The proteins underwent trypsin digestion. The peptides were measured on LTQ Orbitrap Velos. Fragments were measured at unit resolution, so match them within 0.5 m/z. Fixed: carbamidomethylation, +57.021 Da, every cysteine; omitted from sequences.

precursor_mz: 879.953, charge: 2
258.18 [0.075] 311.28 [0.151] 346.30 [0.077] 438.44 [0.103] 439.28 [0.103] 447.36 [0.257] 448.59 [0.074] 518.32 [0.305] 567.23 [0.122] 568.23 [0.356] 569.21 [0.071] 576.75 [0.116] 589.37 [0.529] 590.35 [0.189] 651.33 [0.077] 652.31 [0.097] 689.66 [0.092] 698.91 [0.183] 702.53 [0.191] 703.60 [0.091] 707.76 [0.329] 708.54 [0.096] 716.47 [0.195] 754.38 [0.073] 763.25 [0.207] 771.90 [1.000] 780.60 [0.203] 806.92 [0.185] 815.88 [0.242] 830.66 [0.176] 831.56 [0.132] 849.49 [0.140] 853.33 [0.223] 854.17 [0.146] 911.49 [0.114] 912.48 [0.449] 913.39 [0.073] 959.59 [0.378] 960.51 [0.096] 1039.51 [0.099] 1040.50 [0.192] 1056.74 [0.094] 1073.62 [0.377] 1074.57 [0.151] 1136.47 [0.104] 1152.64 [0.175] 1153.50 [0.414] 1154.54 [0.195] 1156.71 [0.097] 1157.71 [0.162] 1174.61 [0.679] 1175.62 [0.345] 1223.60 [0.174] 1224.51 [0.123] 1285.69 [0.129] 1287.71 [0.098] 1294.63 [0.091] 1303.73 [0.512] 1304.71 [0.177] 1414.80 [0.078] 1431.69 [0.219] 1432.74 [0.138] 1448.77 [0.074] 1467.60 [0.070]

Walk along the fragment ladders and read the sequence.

The precursor at m/z 879.953 with charge 2+ has a neutral mass of 1757.891 Da.

y series | from C-terminus | start H2O + H+ (19.018):
y ion 346.30: +327.28 = residues not identified by this step
y ion 447.36: +101.06 = T
y ion 518.32: +70.96 = A
y ion 589.37: +71.05 = A
y ion 702.53: +113.16 = L/I
y ion 830.66: +128.13 = K/Q
y ion 959.59: +128.93 = E
y ion 1073.62: +114.03 = N
y ion 1174.61: +100.99 = T
y ion 1303.73: +129.12 = E
y ion 1431.69: +127.96 = K/Q
Gap from the last y ion to MH+: 327.21 = residues not identified by this step

Result: <327.21>(K/Q)ETNE(K/Q)LAAT<327.28>, incomplete where a mass is shown. L = Leu or Ile.

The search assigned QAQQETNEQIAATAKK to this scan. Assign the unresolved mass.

327.21 Da is QAQ, whose residues add up to 327.154.
327.28 Da is AKK, whose residues add up to 327.227.
The whole peptide comes to 1757.891 Da, against 1757.891 measured.

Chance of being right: 99%
What each peak is:
y3: 346.30
y4: 447.36
y5: 518.32
y6: 589.37
y7: 702.53
y8: 830.66
y9: 959.59
y10: 1073.62
y11: 1174.61
y12: 1303.73
y12^2: 652.31
y13: 1431.69
y13^2: 716.47
y14^2: 780.60
y15^2: 815.88
y2-NH3: 258.18
y11-H2O: 1156.71
y11-NH3: 1157.71
y12-H2O: 1285.69
y13-NH3: 1414.80
b3-NH3: 311.28
b5-H2O: 567.23
b5-NH3: 568.23
b8-H2O: 911.49
b9-H2O: 1039.51
b9-NH3: 1040.50
b10-H2O: 1152.64
b10-NH3: 1153.50
b11-H2O: 1223.60
b12-H2O: 1294.63
b14-NH3: 1467.60
b15^2 or y15-H2O^2: 806.92
b5-NH3 13C: 569.21
y6 13C: 590.35
y7 13C: 703.60
y9 13C: 960.51
y10 13C: 1074.57
b10-NH3 13C: 1154.54
y11 13C: 1175.62
b11-H2O 13C: 1224.51
y12 13C: 1304.71
y13 13C: 1432.74